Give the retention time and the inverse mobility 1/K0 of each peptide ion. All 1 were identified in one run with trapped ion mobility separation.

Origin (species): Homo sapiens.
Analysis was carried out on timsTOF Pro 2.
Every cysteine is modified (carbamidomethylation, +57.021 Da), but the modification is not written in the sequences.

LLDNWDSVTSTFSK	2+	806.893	35.2	1.177